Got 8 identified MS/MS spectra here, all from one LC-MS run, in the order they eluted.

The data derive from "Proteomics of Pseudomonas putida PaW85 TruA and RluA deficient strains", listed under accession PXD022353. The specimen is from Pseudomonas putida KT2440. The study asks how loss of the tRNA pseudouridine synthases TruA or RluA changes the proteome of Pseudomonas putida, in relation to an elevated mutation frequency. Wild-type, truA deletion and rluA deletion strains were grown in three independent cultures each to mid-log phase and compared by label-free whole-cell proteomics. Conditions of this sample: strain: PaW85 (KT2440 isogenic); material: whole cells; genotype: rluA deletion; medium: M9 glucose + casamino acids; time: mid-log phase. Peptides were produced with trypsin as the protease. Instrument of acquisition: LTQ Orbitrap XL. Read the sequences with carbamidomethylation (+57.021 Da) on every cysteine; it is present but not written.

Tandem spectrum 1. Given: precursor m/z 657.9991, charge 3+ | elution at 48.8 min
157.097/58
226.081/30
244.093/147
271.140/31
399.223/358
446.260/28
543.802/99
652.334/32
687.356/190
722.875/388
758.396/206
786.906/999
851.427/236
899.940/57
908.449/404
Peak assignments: 543.802: y8^2+, 687.356: y11^2+, 722.875: y12^2+, 758.396: y13^2+, 786.906: y14^2+, 851.427: y15^2+, 908.449: y16^2+, 157.097: b2, 271.140: b3, 899.940: y16-NH3^2+, 226.081: int NE-H2O, 244.093: int NE
What it could be:
1) GVNEGAAATDEEKQQIRR 0.90
Molecular formula: C79H134N28O31
Error: -0.8 ppm
Protein's organism: Pseudomonas putida

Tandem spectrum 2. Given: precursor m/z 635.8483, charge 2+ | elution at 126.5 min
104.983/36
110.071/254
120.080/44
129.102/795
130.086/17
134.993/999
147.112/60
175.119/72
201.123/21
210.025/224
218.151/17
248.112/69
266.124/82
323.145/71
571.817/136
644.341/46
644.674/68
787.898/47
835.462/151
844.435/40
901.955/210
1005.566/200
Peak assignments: 175.119: y1, 835.462: y7, 1005.566: y9, 571.817: y10^2+, 266.124: b3, 323.145: b4, 248.112: b3-H2O, 110.071: imm. H, 120.080: imm. F
What it could be:
1) GAHGITAFIVER 0.90
Molecular formula: C57H91N17O16
Error: -0.7 ppm
Protein's organism: Pseudomonas putida

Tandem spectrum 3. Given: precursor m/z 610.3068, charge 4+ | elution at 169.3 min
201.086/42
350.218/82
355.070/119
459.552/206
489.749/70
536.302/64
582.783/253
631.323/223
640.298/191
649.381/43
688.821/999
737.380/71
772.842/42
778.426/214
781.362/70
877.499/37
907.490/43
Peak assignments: 489.749: y7^2+, 582.783: y9^2+, 640.298: y10^2+, 688.821: y11^2+, 459.552: y11^3+, 781.362: y13^2+, 350.218: b3, 536.302: b4, 649.381: b5, 778.426: b6, 877.499: b7, 772.842: y13-NH3^2+
What it could be:
1) VLHWIEVGQPDADRLTWCSR 0.90
Molecular formula: C108H164N32O31S
Error: +0.8 ppm
Protein's organism: Pseudomonas putida

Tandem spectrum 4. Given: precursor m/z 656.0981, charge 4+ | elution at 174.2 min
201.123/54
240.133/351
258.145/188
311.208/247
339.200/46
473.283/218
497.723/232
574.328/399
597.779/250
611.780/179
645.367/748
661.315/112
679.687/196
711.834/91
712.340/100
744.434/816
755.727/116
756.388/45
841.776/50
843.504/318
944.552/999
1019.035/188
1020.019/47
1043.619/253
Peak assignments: 473.283: y5, 574.328: y6, 645.367: y7, 744.434: y8, 843.504: y9, 944.552: y10, 1043.619: y11, 1019.035: y19^2+, 679.687: y19^3+, 755.727: y21^3+, 258.145: b3, 240.133: b3-H2O, 339.200: b4-H2O, 712.340: b13-H2O^2+, 201.123: int TV
What it could be:
1) VGTVIDPDMRDELHVTVVATGLGAR 0.90
Molecular formula: C112H189N33O37S
Error: -0.4 ppm
Protein's organism: Pseudomonas putida

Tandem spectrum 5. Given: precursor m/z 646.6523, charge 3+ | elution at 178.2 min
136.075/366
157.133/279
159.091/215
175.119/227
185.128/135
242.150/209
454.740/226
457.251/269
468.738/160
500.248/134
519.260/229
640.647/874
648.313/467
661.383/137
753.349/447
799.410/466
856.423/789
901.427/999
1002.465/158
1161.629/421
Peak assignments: 175.119: y1, 901.427: y6, 1002.465: y7, 500.248: b4, 799.410: b6, 468.738: b7^2+, 519.260: b8^2+, 640.647: parent-H2O^3+, 159.091: imm. W
What it could be:
1) RVEDLWHTPQEWWR 0.90
Molecular formula: C90H124N26O23
Error: +0.9 ppm
Protein's organism: Pseudomonas putida

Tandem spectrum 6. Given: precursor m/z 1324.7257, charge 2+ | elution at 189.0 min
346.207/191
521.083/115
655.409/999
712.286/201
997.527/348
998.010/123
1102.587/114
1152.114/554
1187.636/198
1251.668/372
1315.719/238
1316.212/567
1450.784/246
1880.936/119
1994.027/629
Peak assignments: 346.207: y3, 655.409: y6, 712.286: b7, 1880.936: b18, 1994.027: b19, 997.527: b19^2+, 1102.587: b21^2+, 1152.114: b22^2+, 1187.636: b23^2+, 1251.668: b24^2+, 1315.719: parent-H2O^2+, 1316.212: parent-NH3^2+
What it could be:
1) HGVSESDITIIRAPGAFEIPLVAQK 0.90
Molecular formula: C119H194N32O36
Error: +1.3 ppm
Protein's organism: Pseudomonas putida

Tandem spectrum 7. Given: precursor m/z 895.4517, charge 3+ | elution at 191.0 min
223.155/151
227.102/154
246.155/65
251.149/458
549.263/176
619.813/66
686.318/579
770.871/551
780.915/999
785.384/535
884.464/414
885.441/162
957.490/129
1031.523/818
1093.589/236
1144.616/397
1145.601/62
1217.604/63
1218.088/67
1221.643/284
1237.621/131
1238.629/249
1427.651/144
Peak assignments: 246.155: y2, 549.263: y5, 686.318: y6, 785.384: y7, 884.464: y8, 1031.523: y9, 1144.616: y10, 1217.604: y22^2+, 251.149: b2, 1427.651: b13, 770.871: b14^2+, 223.155: a2
What it could be:
1) HLGFSQSQLAEDNLLFVVHSSEAR 0.90
Molecular formula: C118H182N34O38
Error: -0.8 ppm
Protein's organism: Pseudomonas putida

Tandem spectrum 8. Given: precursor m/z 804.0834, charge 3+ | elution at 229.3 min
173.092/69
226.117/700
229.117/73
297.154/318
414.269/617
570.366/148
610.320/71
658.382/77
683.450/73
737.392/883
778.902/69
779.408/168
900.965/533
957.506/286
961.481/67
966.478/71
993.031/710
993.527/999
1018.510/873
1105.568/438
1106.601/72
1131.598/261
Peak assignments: 961.481: y8, 1018.510: y9, 1131.598: y10, 900.965: y16^2+, 957.506: y17^2+, 993.031: y18^2+, 1105.568: y20^2+, 737.392: y20^3+, 610.320: b6, 173.092: a2, 226.117: int PQ, 229.117: int ID, 297.154: int PQA, 993.527: y18^2+ iso1
What it could be:
1) AEPQALAEQIDLLGGMLQDNRK 0.90
Molecular formula: C102H172N30O35S
Error: -1.6 ppm
Protein's organism: Pseudomonas putida